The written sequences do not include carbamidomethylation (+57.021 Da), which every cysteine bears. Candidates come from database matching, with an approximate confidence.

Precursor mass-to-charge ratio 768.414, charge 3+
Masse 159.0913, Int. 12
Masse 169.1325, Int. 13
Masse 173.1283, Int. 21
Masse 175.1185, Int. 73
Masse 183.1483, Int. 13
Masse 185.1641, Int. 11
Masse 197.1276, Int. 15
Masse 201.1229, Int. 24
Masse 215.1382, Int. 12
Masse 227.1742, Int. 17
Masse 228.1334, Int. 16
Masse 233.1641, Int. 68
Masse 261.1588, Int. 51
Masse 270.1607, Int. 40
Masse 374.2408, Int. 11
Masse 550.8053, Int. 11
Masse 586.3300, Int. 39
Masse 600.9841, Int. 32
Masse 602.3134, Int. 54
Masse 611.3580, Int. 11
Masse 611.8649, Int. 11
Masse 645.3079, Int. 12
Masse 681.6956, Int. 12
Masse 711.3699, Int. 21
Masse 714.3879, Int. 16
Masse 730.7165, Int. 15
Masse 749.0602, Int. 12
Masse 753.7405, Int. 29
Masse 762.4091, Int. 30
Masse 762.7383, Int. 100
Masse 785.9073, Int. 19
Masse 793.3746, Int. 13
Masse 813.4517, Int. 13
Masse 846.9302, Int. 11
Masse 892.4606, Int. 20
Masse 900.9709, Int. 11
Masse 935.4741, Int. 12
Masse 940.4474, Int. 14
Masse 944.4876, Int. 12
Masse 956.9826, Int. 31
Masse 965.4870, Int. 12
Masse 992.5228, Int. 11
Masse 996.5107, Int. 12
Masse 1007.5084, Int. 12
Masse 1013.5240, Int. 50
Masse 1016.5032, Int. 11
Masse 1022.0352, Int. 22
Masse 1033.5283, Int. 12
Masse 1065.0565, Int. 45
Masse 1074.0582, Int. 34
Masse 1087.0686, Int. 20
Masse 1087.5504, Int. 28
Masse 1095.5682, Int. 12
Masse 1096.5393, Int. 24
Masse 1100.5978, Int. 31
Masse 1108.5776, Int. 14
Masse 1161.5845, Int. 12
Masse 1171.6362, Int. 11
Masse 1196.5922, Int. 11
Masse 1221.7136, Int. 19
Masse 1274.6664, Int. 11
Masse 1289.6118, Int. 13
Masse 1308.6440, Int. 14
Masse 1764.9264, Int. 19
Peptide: IFLENVIRDAVTYTEHARR (0.99)
Modifications: none | Molecular formula: C102H163N31O30 | Monoisotopic mass: 2302.2182 Da | Share of listed intensity explained: 60% | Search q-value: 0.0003 | Measured neutral mass: 2302.220 Da
Annotation: y1 = 175.1185, y4^2 = 270.1607, y10^2 = 602.3134, y15^2 = 900.9709, y16^2 = 965.4870, y17^2 = 1022.0352, y17^3 = 681.6956, y18^2 = 1095.5682, y18^3 = 730.7165, b2 = 261.1588, b3 = 374.2408, b9 = 1100.5978, b9^2 = 550.8053, b10 = 1171.6362, b10^2 = 586.3300, b15 = 1764.9264, b18^2 = 1065.0565, y13-NH3^2 = 785.9073, y15-NH3^2 = 892.4606, y16-NH3^2 = 956.9826, y17-NH3^2 = 1013.5240, y18-NH3^2 = 1087.0686, a2 = 233.1641, p-H2O^3 = 762.4091, p-NH3^3 = 762.7383, internal-VT-CO = 173.1283, internal-VT = 201.1229

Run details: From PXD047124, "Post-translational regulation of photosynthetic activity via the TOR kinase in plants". The analysed material came from Nicotiana benthamiana. The sample: material: leaf; treatment: vehicle (DMSO). The digesting enzyme was trypsin. The spectra come from Q Exactive, and fragmentation was by HCD.